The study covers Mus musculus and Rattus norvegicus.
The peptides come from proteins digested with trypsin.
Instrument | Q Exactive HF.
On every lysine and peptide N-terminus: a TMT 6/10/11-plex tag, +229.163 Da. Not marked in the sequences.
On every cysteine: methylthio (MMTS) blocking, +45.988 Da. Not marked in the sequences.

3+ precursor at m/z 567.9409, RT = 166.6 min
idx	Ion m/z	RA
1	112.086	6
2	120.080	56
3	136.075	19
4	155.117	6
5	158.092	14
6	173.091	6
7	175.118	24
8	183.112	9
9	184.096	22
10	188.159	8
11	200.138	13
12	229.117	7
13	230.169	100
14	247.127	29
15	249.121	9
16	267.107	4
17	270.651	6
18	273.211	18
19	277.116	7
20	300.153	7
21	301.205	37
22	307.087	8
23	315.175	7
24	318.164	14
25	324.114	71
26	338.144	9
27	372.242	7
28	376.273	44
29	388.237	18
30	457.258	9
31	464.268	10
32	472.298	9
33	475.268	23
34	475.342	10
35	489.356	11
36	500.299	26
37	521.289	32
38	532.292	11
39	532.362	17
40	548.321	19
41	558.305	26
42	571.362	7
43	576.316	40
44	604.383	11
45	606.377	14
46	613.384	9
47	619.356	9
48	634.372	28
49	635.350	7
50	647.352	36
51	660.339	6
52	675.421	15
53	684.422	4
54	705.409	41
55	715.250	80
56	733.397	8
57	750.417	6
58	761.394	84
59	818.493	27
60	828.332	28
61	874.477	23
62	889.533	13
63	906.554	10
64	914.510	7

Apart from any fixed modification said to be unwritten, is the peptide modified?
The answer is no.

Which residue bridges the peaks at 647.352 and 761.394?
Here the gap is 114.042, a match for asparagine (N) with its residue mass of 114.043.

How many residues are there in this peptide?
Residue count: 13.

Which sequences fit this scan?
ASSTANLIFEDCR
Confidence: high, 99%

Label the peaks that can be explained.
112.09 is immonium R-NH3; 120.08 is immonium F; 158.09 is y1-NH3; 173.09 is int. TA; 175.12 is y1; 230.17 is cleaved tag; 249.12 is int. FE-CO; 273.21 is a1; 277.12 is int. FE; 301.21 is b1; 307.09 is y2-NH3; 324.11 is y2; 388.24 is b2; 457.26 is b3-H2O; 475.27 is b3; 548.32 is a4; 558.31 is b4-H2O; 576.32 is b4; 619.36 is a5; 647.35 is b5; 715.25 is y5; 733.40 is a6; 761.39 is b6; 828.33 is y6; 874.48 is b7

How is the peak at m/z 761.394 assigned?
At m/z 761.394: b6, corresponding to the first 6 residues (ASSTAN), charge 1+.